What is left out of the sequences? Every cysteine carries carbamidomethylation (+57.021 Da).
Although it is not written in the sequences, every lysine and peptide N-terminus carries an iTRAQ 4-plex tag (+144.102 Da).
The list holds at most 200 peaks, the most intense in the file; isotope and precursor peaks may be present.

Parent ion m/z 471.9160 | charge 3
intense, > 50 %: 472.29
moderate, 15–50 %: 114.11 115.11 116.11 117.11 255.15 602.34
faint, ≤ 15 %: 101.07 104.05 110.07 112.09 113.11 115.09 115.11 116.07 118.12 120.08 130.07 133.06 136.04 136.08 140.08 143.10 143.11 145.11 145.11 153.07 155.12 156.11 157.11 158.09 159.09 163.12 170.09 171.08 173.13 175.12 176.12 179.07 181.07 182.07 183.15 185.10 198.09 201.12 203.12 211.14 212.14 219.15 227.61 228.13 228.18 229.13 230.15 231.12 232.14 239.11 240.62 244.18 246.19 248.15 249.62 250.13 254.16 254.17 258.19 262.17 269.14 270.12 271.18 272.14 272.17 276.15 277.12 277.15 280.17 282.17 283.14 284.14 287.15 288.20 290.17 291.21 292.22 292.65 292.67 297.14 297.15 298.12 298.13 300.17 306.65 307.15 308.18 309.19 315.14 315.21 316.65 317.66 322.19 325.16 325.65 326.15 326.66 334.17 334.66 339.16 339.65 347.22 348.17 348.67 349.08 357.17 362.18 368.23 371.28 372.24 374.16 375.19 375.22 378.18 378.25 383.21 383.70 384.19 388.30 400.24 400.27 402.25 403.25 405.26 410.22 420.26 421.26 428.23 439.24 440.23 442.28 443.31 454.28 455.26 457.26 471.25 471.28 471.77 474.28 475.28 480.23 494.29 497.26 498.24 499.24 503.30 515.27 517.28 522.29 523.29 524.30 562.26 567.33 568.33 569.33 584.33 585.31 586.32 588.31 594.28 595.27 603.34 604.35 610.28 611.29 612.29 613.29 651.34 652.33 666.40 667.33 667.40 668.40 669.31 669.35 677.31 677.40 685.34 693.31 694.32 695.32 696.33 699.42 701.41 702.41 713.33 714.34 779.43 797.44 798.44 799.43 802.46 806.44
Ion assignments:
- tag reporter, 115.11
- y4, 602.34
- tag reporter, 114.11
- tag reporter, 116.11
- tag reporter, 117.11
- y1, 175.12
- cleaved tag, 145.11
- b4, 612.29
- b5-H2O, 695.32
- y3, 474.28
- b3, 498.24
- y4-NH3, 585.31
- y4 iso1, 603.34
- y4-H2O, 584.33
- y5, 701.41
- y2, 288.20
- b5-H2O^2, 348.17
- y2-NH3, 271.18
- b3^2, 249.62
- y1-NH3, 158.09
- b1, 282.17
- b5, 713.33
- b4^2, 306.65
- imm H, 110.07
- imm W, 159.09
- b4-NH3^2, 298.13
- b5-H2O iso1, 696.33
- y3-NH3, 457.26
- b4 iso1, 613.29
- b2, 383.21
- b4-H2O, 594.28
- y3 iso1, 475.28
- y5 iso1, 702.41
- y4-NH3 iso1, 586.32
- a5, 685.34
- b3 iso1, 499.24
- imm Q, 101.07
- tag reporter, 115.11
- b3-H2O, 480.23
- b5^2, 357.17
- internal QWL, 428.23
- y1-H2O, 157.11
- b3-H2O^2, 240.62
- imm R-NH3, 112.09
- b5-H2O^2 iso1, 348.67
- b5 iso1, 714.34
- y4 iso2, 604.35
- tag reporter iso1, 118.12
- a1, 254.17
- y1 iso1, 176.12
- y6, 802.46
- b4^2 iso1, 307.15
- b3^2 iso1, 250.13
- y3-NH3^2, 229.13
Shortlist:
#1 HTDNTVQWLR, probability 99%
Modified residues: only the fixed ones | Formula: C59[13C]3H96N19[15N]O18 | Calculated monoisotopic mass: 1412.7282 Da | Mass error: -1.5 ppm | Share of listed intensity explained: 38% | Cleavages seen: 9 of 9 | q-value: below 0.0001 | Protein: Ras GTPase-activating-like protein IQGAP2 (Iqgap2, Q3UQ44) | Position in protein: 109-118 | Neutral mass: 1412.726 Da | Residues whose order the peaks leave open: none

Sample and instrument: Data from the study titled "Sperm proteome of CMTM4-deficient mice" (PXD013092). The sample material stems from Mus musculus. Experimental condition: material: sperm; itraq mix: Cmtm4 knockout and wild type. Digestion: trypsin. MS used: Q Exactive.